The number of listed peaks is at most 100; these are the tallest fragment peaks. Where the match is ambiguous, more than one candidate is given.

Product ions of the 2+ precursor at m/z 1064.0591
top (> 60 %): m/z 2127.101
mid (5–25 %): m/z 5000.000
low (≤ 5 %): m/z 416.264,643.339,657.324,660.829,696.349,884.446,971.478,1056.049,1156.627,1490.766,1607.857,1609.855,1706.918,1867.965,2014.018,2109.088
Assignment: IFC[+57.0215]VHGGLSPSINTLDQIR (fairly high)
PTMs: carbamidomethylation on C3; Molecular formula: C93H151N27O28S; Calculated monoisotopic mass: 2126.0943 Da; Mass error: +4.4 ppm; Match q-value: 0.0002; Measured neutral mass: 2126.104 Da; Order not shown by the fragments: F2-C3, G6-L8, P10-D16, Q17-R19
Peak labels: {"416.26": "y(3)+", "657.32": "b(5)+", "884.45": "b(8)+", "971.48": "b(9)+", "1156.63": "y(10)+", "1607.86": "y(15)+", "1706.92": "y(16)+", "2014.02": "y(18)+", "2127.10": "precursor+"}

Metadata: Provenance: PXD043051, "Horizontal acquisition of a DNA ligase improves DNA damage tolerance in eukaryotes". Material from Adineta vaga was analysed. Proteolysis was carried out with trypsin. The peptides were measured on timsTOF Pro.